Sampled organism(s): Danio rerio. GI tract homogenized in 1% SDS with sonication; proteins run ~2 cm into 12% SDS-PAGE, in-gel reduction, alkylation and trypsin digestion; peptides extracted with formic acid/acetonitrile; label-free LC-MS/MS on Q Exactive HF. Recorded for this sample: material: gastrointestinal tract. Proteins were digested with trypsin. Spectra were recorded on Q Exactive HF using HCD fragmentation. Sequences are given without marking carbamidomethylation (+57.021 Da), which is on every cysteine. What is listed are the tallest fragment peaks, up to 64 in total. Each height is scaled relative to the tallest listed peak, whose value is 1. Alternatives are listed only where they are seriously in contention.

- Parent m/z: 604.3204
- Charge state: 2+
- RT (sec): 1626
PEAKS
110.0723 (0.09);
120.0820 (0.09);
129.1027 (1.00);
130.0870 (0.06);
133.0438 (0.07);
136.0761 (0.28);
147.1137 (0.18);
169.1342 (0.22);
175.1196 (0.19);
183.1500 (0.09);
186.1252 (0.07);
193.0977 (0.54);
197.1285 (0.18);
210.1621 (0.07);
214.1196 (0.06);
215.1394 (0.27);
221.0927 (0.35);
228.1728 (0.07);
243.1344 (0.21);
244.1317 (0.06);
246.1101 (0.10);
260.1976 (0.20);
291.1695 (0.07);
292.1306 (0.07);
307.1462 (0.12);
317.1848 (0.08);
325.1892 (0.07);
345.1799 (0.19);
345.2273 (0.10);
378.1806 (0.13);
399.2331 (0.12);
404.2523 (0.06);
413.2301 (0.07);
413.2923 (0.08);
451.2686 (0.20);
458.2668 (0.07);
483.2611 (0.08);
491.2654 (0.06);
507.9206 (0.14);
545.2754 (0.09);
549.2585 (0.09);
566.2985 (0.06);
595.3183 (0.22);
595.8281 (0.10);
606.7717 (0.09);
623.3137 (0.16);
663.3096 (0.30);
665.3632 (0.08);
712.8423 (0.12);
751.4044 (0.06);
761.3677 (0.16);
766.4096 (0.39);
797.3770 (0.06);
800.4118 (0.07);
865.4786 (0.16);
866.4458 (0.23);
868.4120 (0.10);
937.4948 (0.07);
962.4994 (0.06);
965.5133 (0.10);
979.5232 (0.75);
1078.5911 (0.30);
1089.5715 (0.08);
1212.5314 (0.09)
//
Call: ELVDKYDGLR (99%)
Modifications: none; Monoisotopic mass: 1206.6245 Da; Matched intensity: 22%; Bond coverage: 7 of 9; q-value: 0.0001; Protein match: Apolipoprotein A-II (apoa2, B3DFP9); Neutral mass: 1206.626 Da
Ion assignments:
136.08  immonium Y
175.12  y1
215.14  a2
243.13  b2
345.23  y3
483.26  y8^2+
595.32  precursor-18^2+
623.31  y5
751.40  y6
866.45  y7
965.51  y8
1078.59  y9